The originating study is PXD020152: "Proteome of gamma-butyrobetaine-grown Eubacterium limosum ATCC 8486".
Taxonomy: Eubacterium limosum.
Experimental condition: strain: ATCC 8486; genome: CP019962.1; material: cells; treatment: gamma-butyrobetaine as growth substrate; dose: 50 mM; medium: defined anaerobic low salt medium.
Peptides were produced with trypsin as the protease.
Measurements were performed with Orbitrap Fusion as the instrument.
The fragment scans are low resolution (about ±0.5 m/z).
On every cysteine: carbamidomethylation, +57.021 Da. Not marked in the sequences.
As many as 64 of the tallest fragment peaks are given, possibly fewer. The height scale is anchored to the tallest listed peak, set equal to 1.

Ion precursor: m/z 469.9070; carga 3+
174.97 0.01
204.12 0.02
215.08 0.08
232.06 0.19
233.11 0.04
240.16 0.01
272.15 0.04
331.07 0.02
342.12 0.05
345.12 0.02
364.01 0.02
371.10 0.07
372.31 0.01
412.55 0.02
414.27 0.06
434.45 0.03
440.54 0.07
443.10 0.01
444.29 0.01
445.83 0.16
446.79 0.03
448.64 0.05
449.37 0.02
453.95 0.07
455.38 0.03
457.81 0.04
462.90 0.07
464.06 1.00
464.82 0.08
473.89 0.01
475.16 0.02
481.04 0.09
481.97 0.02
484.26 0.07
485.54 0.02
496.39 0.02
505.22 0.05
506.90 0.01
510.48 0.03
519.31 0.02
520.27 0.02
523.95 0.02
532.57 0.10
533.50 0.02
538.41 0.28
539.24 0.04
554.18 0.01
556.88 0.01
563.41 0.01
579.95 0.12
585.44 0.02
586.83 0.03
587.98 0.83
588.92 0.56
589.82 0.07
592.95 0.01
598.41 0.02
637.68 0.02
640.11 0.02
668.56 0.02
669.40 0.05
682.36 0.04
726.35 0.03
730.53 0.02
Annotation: {"y(2) +PR": 272.15, "y(3) +V": 371.10, "y(4) +I": 484.26, "y(5) +T": 585.44, "y(6) +P": 682.36, "y(9)^2+ +DHE": 532.57, "b(2) +AC": 232.06, "b(6)": 726.35, "b(9)^2+ +PTI": 519.31, "y(10)-H2O^2+": 579.95, "parent-H2O^3+": 464.06}
Candidate peptides:
1) ACIDHEPTIVPR (prob. 99%)
Calculated monoisotopic mass: 1406.6976 Da | Precursor mass error: +1.1 ppm | Matched intensity: 33% | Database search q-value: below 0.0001